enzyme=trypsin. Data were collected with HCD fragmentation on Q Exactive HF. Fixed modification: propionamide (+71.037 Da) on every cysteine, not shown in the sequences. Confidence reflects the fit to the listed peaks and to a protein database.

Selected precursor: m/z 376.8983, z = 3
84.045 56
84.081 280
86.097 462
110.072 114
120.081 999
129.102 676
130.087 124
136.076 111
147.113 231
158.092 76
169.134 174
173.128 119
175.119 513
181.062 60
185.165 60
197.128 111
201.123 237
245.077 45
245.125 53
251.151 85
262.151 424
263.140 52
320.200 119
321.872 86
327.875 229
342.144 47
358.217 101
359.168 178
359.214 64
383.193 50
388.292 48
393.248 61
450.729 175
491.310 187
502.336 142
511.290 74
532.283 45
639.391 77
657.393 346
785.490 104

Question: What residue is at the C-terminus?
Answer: Residue: lysine (K).

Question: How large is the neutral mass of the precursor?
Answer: Result 1127.673 Da; calc: (m/z − 1.00728) × 3.

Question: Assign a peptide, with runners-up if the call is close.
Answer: {"FPVKPGDLKK": 0.99}

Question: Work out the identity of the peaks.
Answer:
y1 +K 147.113
y3 +LK 388.292
y6 +PGD 657.393
y7 +K 785.490
y7^2+ 393.248
y9^2+ +PV 491.310
y9^3+ 327.875
b2 +FP 245.125
y1-18 129.102
y1-17 130.087
internal PGDL 383.193
internal PGDLK 511.290
imm K-17 84.081
imm L/I 86.097
imm F 120.081